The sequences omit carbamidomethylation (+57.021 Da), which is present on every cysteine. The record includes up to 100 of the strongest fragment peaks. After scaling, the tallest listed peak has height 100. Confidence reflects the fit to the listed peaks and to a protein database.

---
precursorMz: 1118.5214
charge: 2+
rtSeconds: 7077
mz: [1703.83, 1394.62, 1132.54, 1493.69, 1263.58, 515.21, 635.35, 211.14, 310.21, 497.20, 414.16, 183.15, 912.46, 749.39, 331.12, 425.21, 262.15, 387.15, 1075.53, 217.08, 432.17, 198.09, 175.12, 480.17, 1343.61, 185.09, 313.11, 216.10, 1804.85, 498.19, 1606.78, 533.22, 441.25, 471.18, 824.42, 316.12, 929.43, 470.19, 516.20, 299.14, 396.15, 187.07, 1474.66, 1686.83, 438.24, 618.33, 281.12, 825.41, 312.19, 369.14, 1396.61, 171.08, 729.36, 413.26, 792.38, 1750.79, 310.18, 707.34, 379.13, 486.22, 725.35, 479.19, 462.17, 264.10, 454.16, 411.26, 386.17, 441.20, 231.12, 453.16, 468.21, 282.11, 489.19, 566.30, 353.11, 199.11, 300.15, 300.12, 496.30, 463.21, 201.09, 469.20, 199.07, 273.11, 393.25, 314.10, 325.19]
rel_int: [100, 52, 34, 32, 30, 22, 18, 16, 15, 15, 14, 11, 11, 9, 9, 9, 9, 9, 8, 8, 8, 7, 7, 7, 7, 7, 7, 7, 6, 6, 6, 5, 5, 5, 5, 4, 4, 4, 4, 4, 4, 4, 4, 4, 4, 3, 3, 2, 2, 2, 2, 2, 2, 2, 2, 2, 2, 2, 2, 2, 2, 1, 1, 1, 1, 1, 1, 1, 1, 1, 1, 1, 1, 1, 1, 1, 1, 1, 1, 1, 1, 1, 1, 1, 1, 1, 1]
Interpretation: TDNTTPIVMMGYYNPIYSR (near certain, 99%)
Elemental formula: C99H150N24O31S2; Calculated mass: 2235.0340 Da; Precursor error: -2.6 ppm; Intensity explained: 75%; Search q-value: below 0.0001; Source protein: Tryptophan synthase alpha chain (trpA, Q5LV87); Species: Ruegeria pomeroyi; Precursor neutral mass: 2235.028 Da; Order not shown by the fragments: T1-D2, G11-Y12, P15-I16
Ion assignments:
ion	m/z
y1	175.12
internal PI-CO	183.15
internal NT-H2O	198.09
b2-H2O	199.07
internal TP	199.11
internal PI	211.14
internal NT	216.10
b2	217.08
internal VM	231.12
y2	262.15
internal TTP	300.15
internal PIV	310.21
internal TPI	312.19
b3-H2O	313.11
b3-NH3	314.10
internal NPI	325.19
b3	331.12
internal TPIV	411.26
b4-H2O	414.16
y3	425.21
b4	432.17
internal PIVM	441.25
b5-H2O	515.21
b5	533.22
y5-NH3	618.33
y5	635.35
b7-H2O	725.35
y6	749.39
b8-H2O	824.42
b8-NH3	825.41
y7	912.46
y9	1132.54
y10	1263.58
y11	1394.62
y12	1493.69
y13	1606.78
y14	1703.83

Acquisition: The study's record names Alteromonas macleodii and Ruegeria pomeroyi DSS-3. Sample conditions: strain: DSS-3; material: cells; medium: acetate. The protease used was trypsin. Instrument: Orbitrap Fusion.